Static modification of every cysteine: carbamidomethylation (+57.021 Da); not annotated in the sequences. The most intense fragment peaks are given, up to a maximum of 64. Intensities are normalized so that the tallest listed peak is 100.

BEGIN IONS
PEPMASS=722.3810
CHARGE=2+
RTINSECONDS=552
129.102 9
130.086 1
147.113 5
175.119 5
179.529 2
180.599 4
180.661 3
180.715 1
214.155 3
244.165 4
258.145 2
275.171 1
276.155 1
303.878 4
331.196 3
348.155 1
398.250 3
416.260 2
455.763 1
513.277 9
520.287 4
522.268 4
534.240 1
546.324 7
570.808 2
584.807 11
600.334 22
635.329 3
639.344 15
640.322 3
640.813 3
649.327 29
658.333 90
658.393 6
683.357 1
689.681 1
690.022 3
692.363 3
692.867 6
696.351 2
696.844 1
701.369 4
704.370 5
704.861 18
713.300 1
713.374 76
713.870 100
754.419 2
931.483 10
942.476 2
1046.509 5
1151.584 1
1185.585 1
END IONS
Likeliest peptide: QIRDIQREEEK (0.99)
Modifications: none
Formula: C59H102N20O22
Theoretical neutral mass: 1442.7478 Da
Mass error: -0.2 ppm
Intensity explained: 55%
Backbone bonds with an ion: 7 of 10
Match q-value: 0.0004
Taxon: Homo sapiens
Measured neutral mass: 1442.747 Da
Order not fixed by the main ion series: Q1-R3, I5-Q6
What each peak is: precursor-NH3++ (713.87), precursor-H2O++ (713.37), b10++ (649.33), b9++ (584.81), y7 (931.48), y1-H2O (129.10), b4 (513.28), y8 (1046.51), y1 (147.11), b8++ (520.29), b10-H2O++ (640.32), b3 (398.25), b10-NH3++ (640.81), a2 (214.16), b6 (754.42), y2-H2O (258.15), b9-NH3 (1151.58), y9-NH3 (1185.59), y4 (534.24), y1-NH3 (130.09), b7++ (455.76), y2 (276.16)

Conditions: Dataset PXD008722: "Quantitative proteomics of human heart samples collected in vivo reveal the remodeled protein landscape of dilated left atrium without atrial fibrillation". The sample was obtained from Homo sapiens. Recorded for this sample: material: right atrium biopsy; clinical group: mitral valve regurgitation; fraction: 8. Digestion enzyme: trypsin. Fragment spectra were generated by HCD and measured on Q Exactive.